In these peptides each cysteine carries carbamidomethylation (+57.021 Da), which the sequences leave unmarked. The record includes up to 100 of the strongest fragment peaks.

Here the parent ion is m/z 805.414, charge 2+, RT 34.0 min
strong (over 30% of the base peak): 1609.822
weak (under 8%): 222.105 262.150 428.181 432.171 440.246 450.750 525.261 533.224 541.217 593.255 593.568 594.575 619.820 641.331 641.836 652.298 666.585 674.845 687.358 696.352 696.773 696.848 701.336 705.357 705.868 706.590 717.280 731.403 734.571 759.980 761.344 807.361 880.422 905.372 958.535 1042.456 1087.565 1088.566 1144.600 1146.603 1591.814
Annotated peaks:
ion	m/z
y2	262.15
y6	731.40
y8	958.54
y9	1087.57
y10	1144.60
y11 2+	641.33
y12 2+	705.36
b6	652.30
b12 2+	674.85
y12-H2O 2+	696.35
y12-NH3 2+	696.85
parent	1609.82
y11 2+ isotope	641.84
y9 isotope	1088.57
Sequences that fit:
* SLQHGEQVNEILSR, strong
Modified residues: none
Formula: C67H112N22O24
Calculated mass: 1608.8220 Da
Explained intensity: 77%
Bond coverage: 7 of 13
Protein match: DnaJ heat shock protein family (Hsp40) member C13 (DNAJC13, A0AAA9SZH0)
Species: Bos taurus
Order not shown by the fragments: S1-L2, Q7-V8, N9-L12, S13-R14

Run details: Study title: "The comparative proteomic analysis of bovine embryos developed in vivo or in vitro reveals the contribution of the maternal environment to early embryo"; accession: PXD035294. This sample is of Bos taurus origin. Conditions of this sample: material: pool of 4 embryos; time: 8-12 cell stage. Enzymatic digestion was performed using trypsin. Instrument | timsTOF.